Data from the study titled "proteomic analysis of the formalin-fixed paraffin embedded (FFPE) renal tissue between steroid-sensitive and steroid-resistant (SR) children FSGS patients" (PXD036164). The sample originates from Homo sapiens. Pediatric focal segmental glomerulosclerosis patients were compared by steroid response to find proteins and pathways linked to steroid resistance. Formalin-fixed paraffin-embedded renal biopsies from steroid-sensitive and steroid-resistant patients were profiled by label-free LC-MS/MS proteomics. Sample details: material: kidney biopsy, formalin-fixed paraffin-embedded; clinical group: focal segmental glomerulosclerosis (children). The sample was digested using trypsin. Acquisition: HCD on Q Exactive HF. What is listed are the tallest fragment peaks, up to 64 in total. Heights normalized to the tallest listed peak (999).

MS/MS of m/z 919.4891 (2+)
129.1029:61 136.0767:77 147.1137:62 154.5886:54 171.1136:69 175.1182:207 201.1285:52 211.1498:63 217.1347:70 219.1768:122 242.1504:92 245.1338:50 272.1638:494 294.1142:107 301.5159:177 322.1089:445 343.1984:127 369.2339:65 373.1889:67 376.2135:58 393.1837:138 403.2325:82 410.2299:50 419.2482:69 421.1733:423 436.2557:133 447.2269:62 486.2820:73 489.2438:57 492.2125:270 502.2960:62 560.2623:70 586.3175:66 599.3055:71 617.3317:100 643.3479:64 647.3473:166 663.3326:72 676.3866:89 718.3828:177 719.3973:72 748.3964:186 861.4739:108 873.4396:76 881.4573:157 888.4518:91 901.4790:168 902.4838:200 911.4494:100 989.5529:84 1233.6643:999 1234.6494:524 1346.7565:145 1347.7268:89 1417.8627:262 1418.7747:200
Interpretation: C[+47.9847]VAVALPFQLTPFLDR
Posterior probability: 85%
Could also be: none of these - 15%
PTMs: trioxidation on C1 | Calculated mass: 1836.9444 Da | Precursor mass error: +10.5 ppm | Intensity explained: 44% | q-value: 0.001 | Species: Homo sapiens | Stretches of unproven order: C1-A3, P7-F8, P12-F13, L14-D15
Labelled peaks:
int VA	171.1136
y1	175.1182
int QL	242.1504
a3	294.1142
b3	322.1089
int QLT	343.1984
int PFQ	373.1889
y3	403.2325
b4	421.1733
b5	492.2125
y10^2+	617.3317
y5	647.3473
y6	748.3964
y7	861.4739
y8	989.5529
y10	1233.6643
y11	1346.7565